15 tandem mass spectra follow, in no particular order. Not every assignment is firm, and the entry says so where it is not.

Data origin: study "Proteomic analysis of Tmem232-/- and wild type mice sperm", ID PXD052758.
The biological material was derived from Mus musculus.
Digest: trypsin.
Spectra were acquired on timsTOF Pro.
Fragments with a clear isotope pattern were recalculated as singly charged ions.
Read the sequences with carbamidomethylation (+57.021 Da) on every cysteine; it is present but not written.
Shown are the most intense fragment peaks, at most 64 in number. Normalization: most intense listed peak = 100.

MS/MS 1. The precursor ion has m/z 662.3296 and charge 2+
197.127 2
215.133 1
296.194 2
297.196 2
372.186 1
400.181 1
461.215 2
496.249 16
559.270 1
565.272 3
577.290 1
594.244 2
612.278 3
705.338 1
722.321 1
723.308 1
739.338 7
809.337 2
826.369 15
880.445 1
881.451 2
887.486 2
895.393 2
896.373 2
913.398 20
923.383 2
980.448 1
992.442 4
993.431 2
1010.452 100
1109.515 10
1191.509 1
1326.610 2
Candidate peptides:
1) LTVPSSQN[+0.9840]SSFR: 98%
Modified residues: deamidation on N8 | Elemental formula: C56H90N16O21 | Order not fixed by the main ion series: L1-T2, Q7-N8, S9-R12
Matched peaks:
- b2-H2O, 197.127
- b3-H2O, 296.194
- int. PSSQ, 400.181
- y4, 496.249
- y5-NH3, 594.244
- y6, 739.338
- y7-NH3, 809.337
- y7, 826.369
- y8-H2O, 895.393
- y8-NH3, 896.373
- y8, 913.398
- y9-H2O, 992.442
- y9-NH3, 993.431
- y9, 1010.452
- y10, 1109.515

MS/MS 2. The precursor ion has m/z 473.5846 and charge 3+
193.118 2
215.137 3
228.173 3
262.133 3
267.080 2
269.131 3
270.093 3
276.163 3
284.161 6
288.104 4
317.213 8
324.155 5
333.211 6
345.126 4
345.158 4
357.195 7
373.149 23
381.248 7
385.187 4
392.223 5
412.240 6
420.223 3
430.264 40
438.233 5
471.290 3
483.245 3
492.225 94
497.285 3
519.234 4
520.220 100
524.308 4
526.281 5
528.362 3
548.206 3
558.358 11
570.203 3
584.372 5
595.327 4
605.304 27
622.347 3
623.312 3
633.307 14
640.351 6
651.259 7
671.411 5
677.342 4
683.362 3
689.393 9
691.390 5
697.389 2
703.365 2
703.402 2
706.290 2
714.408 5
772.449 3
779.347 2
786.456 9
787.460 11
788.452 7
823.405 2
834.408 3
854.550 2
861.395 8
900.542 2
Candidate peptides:
1) M[+15.9949]VS[-18.0106]GFIPMKPSVK: 80%
2) something unlisted: 20%
Matched peaks:
- int. PSV, 284.161
- y3, 333.211
- a4, 345.158
- int. PMK, 357.195
- b4, 373.149
- y4, 430.264
- a5, 492.225
- b5, 520.220
- y5, 558.358
- a6, 605.304
- b6, 633.307
- y6, 689.393
- y7, 786.456
- b8, 861.395

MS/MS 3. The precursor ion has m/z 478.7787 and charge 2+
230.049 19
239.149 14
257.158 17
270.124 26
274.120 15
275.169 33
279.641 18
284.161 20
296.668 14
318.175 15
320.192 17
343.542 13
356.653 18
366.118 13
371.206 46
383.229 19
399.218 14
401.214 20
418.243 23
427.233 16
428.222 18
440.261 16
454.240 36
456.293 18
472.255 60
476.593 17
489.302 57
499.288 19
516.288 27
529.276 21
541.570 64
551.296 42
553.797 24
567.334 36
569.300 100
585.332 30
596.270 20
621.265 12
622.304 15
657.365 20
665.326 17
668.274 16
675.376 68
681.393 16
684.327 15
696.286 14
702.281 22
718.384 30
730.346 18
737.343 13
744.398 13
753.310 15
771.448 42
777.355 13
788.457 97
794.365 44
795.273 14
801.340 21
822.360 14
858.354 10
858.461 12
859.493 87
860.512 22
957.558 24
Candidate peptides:
1) PALWTIQK: 99%
Modified residues: none | Elemental formula: C46H73N11O11 | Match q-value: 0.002 | Order not fixed by the main ion series: Q7-K8
Matched peaks:
- y2-H2O, 257.158
- y2, 275.169
- int. ALW, 371.206
- int. LWT, 401.214
- y4, 489.302
- b5-H2O, 551.296
- b5, 569.300
- y5-H2O, 657.365
- y5, 675.376
- y6, 788.457
- y7, 859.493

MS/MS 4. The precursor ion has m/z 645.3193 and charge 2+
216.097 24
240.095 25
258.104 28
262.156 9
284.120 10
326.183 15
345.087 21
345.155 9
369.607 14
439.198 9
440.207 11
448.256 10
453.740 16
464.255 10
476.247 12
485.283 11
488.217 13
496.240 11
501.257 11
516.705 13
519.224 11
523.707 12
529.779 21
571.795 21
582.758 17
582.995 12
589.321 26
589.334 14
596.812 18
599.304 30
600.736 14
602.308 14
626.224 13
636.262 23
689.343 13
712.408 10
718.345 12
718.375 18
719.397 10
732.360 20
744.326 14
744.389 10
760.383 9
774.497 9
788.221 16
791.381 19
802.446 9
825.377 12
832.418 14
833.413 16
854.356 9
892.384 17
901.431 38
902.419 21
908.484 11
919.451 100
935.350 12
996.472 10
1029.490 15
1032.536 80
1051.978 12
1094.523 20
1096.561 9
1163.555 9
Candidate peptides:
1) EQLSNELATER: 99%
Modified residues: none | Elemental formula: C52H88N16O22 | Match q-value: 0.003 | Order not fixed by the main ion series: E1-Q2, A8-R11
Matched peaks:
- b2-H2O, 240.095
- y4, 476.247
- y10-H2O++, 571.795
- y5, 589.334
- y6, 718.375
- y7, 832.418
- y8-NH3, 902.419
- y8, 919.451
- y9, 1032.536

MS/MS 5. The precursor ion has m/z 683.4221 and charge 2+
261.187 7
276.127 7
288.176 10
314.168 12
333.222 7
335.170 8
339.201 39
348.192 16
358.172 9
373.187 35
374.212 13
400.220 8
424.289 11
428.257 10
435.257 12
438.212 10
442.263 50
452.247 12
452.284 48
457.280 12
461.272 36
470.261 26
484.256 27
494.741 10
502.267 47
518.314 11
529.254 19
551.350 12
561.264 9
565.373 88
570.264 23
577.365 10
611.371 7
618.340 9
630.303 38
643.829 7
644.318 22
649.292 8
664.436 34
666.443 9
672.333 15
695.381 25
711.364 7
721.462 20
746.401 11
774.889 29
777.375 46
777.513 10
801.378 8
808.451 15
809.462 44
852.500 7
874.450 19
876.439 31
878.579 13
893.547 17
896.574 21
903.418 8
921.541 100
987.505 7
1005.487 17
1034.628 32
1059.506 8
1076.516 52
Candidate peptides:
1) IAEGVPQLLIVLT: 99%
Modified residues: none | Elemental formula: C64H112N14O18 | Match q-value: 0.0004 | Order not fixed by the main ion series: I1-E3, G4-V5, P6-Q7, V11-T13
Matched peaks:
- b3, 314.168
- a5, 442.263
- b5-H2O, 452.247
- b5, 470.261
- b7, 695.381
- b8, 808.451
- y8-H2O, 878.579
- a9, 893.547
- y8, 896.574
- b9, 921.541
- b10, 1034.628

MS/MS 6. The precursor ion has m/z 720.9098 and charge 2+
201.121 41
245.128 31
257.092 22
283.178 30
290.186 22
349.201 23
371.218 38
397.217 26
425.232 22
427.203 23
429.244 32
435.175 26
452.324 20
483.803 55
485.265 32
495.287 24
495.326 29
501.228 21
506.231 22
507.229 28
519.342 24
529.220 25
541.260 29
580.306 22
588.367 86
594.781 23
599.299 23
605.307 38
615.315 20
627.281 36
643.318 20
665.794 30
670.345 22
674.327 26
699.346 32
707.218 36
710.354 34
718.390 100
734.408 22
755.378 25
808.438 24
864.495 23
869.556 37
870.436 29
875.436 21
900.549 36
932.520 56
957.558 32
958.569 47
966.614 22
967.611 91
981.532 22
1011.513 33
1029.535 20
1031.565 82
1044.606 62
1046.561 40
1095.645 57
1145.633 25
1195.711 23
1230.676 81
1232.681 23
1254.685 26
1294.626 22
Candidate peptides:
1) PIWSGVNVAGVTLK: 70%
2) something unlisted: 30%
Matched peaks:
- b3, 397.217
- y6, 588.367
- y9, 900.549
- y10, 957.558
- b10, 981.532
- y11, 1044.606
- y12, 1230.676

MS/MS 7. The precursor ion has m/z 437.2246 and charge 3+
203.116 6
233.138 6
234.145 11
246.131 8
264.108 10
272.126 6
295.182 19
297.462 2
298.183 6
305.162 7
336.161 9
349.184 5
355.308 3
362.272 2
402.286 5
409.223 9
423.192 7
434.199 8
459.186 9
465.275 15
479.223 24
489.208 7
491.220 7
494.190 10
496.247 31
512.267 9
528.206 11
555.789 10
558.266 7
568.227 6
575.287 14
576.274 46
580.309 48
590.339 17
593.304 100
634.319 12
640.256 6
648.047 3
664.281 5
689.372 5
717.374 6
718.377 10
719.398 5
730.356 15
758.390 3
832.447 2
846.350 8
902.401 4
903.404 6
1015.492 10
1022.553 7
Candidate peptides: unknown

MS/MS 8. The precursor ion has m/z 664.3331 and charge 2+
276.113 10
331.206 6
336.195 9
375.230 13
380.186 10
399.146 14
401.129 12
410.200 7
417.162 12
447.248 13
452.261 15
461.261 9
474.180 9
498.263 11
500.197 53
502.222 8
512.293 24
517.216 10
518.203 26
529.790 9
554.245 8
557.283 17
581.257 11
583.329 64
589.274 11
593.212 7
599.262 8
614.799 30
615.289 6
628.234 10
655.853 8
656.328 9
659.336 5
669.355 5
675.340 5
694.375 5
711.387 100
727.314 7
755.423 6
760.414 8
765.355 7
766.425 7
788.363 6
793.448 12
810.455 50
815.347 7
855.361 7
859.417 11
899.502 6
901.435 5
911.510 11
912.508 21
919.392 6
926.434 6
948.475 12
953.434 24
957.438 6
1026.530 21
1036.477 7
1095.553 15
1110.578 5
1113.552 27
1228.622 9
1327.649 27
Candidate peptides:
1) VDSDTVQAHTVR: 99%
Modified residues: none | Elemental formula: C54H90N18O21 | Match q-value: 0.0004 | Order not fixed by the main ion series: T10-R12
Matched peaks:
- y3, 375.230
- b4-H2O, 399.146
- b4, 417.162
- y8-H2O++, 447.248
- b5-H2O, 500.197
- y4, 512.293
- b5, 518.203
- y10++, 557.283
- y5, 583.329
- b6-H2O, 599.262
- y11++, 614.799
- y6, 711.387
- b7-H2O, 727.314
- y7, 810.455
- y8, 911.510
- b9, 953.434
- y9, 1026.530
- b10-H2O, 1036.477
- y10-H2O, 1095.553
- y10, 1113.552
- precursor, 1327.649

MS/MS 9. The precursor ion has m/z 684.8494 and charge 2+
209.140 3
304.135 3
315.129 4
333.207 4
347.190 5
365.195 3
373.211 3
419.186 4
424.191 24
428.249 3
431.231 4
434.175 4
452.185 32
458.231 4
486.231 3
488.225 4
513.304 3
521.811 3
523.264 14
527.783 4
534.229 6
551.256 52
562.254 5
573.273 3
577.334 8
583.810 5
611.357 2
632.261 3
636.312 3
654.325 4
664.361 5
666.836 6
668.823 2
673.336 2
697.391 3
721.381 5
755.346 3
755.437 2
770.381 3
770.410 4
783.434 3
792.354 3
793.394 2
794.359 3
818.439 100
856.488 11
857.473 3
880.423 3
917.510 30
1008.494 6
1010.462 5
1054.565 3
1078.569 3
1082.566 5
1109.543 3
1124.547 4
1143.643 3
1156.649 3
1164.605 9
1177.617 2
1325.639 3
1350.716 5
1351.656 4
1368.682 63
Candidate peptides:
1) ADQHVPGSPFSVK: 99%
Modified residues: none | Elemental formula: C61H93N17O19 | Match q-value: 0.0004 | Order not fixed by the main ion series: A1-Q3, P9-S11, V12-K13
Matched peaks:
- b3, 315.129
- a4, 424.191
- b4-H2O, 434.175
- b4, 452.185
- int. PGSPF, 486.231
- y10++, 527.783
- b5-NH3, 534.229
- b5, 551.256
- b11++, 562.254
- y5, 577.334
- y6, 664.361
- y7, 721.381
- b8, 792.354
- y8, 818.439
- y9, 917.510
- y10, 1054.565
- y11-H2O, 1164.605
- precursor, 1368.682

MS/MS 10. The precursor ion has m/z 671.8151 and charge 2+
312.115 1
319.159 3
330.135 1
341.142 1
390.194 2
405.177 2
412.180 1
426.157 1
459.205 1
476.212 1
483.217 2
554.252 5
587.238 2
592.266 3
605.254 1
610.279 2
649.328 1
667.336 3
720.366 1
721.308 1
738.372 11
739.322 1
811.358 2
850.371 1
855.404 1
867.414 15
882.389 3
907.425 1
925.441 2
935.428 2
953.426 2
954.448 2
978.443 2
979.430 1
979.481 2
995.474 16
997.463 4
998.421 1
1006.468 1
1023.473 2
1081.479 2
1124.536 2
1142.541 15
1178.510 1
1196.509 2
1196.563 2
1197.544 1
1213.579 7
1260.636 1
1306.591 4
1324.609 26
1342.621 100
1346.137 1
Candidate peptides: none found

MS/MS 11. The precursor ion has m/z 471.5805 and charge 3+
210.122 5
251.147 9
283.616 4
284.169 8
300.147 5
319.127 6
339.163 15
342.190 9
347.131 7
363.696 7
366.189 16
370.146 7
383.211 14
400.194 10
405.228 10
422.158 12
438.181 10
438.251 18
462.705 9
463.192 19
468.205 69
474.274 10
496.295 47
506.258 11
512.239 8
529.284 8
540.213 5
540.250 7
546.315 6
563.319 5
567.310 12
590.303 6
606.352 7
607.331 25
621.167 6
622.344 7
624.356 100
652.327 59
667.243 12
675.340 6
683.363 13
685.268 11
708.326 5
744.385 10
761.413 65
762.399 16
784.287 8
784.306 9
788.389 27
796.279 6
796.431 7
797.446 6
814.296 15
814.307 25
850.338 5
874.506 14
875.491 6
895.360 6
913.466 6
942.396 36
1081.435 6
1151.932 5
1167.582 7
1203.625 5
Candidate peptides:
1) QVE[-18.0106]EALHQLHAR: 50%
2) QVEE[-18.0106]ALHQLHAR: 35%
3) something unlisted: 15%
Matched peaks under the best match:
- b2-H2O, 210.122
- int. LH, 251.147
- b3, 339.163
- y3-NH3, 366.189
- y3, 383.211
- b4, 468.205
- y4, 496.295
- y9-NH3++, 529.284
- y5-NH3, 607.331
- y5, 624.356
- b6, 652.327
- y6-NH3, 744.385
- y6, 761.413
- y7, 874.506
- b10, 1167.582

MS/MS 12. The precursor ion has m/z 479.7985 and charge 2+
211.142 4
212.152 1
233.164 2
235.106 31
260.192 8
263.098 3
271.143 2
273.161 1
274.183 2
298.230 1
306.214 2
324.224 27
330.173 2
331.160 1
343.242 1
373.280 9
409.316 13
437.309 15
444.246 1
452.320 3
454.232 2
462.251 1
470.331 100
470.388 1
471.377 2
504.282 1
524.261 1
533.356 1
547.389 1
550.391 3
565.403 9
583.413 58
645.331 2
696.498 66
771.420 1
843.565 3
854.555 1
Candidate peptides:
1) DFILPLIK: 99%
Modified residues: none | Elemental formula: C48H79N9O11 | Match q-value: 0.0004 | Order not fixed by the main ion series: L6-K8
Matched peaks:
- int. LP, 211.142
- a2, 235.106
- b2, 263.098
- int. ILP, 324.224
- y3, 373.280
- int. ILPL, 437.309
- y4-H2O, 452.320
- y4, 470.331
- y5, 583.413
- y6, 696.498
- y7, 843.565

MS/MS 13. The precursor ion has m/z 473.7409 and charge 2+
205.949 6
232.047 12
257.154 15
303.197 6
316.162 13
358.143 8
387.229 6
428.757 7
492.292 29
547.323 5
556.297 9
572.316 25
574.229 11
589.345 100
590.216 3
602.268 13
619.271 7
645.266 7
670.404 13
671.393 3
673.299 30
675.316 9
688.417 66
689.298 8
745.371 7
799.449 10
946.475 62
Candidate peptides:
1) M[+15.9949]E[-18.0106]VPFAVR: 90%
Modified residues: oxidation on M1 and dehydration on E2 | Elemental formula: C43H67N11O11S | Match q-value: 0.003 | Order not fixed by the main ion series: V7-R8
Matched peaks:
- b3, 358.143
- y4, 492.292
- y5-NH3, 572.316
- y5, 589.345
- b5, 602.268
- y6-NH3, 671.393
- b6, 673.299
- y6, 688.417
- y7, 799.449

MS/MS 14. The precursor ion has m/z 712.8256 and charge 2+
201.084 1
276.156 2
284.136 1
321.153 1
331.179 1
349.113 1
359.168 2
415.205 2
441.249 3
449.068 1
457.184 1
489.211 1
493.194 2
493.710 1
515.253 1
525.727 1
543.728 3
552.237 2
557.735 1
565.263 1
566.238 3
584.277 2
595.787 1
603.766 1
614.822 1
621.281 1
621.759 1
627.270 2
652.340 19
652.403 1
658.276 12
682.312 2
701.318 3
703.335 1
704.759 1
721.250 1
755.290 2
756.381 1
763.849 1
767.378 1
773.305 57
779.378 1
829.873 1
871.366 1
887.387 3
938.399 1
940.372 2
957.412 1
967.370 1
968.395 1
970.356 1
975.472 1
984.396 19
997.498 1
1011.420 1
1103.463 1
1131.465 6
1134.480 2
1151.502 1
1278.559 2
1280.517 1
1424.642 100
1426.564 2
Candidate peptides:
1) AADREDDPNFFK: 99%
Modified residues: none | Elemental formula: C62H89N17O22 | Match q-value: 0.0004 | Order not fixed by the main ion series: A1-D3, R4-D6, P8-N9
Matched peaks:
- int. PNF, 359.168
- y3, 441.249
- b10-NH3++, 557.735
- b10++, 566.238
- y9++, 584.277
- y5, 652.340
- b6, 658.276
- b7-H2O, 755.290
- y6, 767.378
- b7, 773.305
- b9-NH3, 967.370
- b9, 984.396
- b10, 1131.465
- b11, 1278.559
- precursor, 1424.642

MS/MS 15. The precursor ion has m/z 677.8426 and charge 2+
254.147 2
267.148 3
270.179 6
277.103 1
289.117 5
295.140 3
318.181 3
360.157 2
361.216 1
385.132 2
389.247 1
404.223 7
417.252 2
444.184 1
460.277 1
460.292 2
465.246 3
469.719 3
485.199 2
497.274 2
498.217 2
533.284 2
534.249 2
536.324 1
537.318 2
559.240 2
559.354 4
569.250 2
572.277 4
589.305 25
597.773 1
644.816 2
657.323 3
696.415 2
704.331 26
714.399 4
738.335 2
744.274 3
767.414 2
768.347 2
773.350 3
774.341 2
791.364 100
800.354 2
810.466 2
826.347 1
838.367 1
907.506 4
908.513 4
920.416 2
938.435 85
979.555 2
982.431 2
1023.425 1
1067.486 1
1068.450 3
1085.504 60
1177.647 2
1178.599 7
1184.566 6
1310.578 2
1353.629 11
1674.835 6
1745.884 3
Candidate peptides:
1) VAVFFSN[+0.9840]GQAASR: 99%
Modified residues: deamidation on N7 | Elemental formula: C60H91N17O19 | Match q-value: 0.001 | Order not fixed by the main ion series: V1-A2, G8-Q9, A10-R13
Matched peaks:
- b3, 270.179
- int. AVF, 318.181
- y4, 404.223
- b4, 417.252
- int. AVFF, 465.246
- y9++, 469.719
- y10-H2O++, 534.249
- y6-NH3, 572.277
- y6, 589.305
- y7, 704.331
- y8-H2O, 773.350
- y8-NH3, 774.341
- y8, 791.364
- y9-H2O, 920.416
- y9, 938.435
- y10-H2O, 1067.486
- y10, 1085.504
- y11, 1184.566